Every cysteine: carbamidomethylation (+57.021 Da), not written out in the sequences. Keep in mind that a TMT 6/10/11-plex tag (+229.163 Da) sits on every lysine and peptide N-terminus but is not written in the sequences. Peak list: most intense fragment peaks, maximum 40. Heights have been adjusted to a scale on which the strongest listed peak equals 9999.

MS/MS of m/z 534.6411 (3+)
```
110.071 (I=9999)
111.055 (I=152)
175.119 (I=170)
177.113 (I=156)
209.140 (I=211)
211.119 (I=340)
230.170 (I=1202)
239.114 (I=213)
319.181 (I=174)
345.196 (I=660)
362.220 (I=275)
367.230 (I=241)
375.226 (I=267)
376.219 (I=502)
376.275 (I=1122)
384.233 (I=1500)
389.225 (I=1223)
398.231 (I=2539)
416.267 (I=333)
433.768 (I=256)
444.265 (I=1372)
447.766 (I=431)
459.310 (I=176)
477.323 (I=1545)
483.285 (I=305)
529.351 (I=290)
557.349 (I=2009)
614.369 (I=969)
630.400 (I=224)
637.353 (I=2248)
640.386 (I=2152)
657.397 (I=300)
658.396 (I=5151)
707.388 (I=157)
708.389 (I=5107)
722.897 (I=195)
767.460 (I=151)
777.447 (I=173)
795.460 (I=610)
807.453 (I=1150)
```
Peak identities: 376.275 is y(1), 477.323 is y(2), 637.353 is y(3), 319.181 is y(3)^2, 708.389 is y(4), 807.453 is y(5), 345.196 is b(1), 444.265 is b(2), 557.349 is b(3), 658.396 is b(4), 795.460 is b(5), 398.231 is b(5)^2, 447.766 is b(6)^2, 483.285 is b(7)^2, 459.310 is y(2)-H2O, 640.386 is b(4)-H2O, 777.447 is b(5)-H2O, 389.225 is b(5)-H2O^2, 416.267 is a(2), 529.351 is a(3), 630.400 is a(4), 767.460 is a(5), 211.119 is internal TH-CO, 239.114 is internal TH, 110.071 is H immonium, 230.170 is tag ion
ID: DVITHVACTK
Match probability: 0.99
Mods: only the fixed ones
Elemental formula: C64[13C]8H122N16[15N]2O20S
Calculated mass: 1600.9013 Da
Intensity explained: 88%
Backbone bonds with an ion: 9 of 9
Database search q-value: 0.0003
From protein: peptidylprolyl isomerase (PPWD1, F1NAJ2)
Organism: Gallus gallus
Measured neutral mass: 1600.901 Da

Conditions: This sample is of Gallus gallus origin. Conditions of this sample: strain: specific-pathogen-free chicken; material: bursa of Fabricius; fraction: 5. Protease: trypsin. Instrument: Q Exactive Plus, HCD.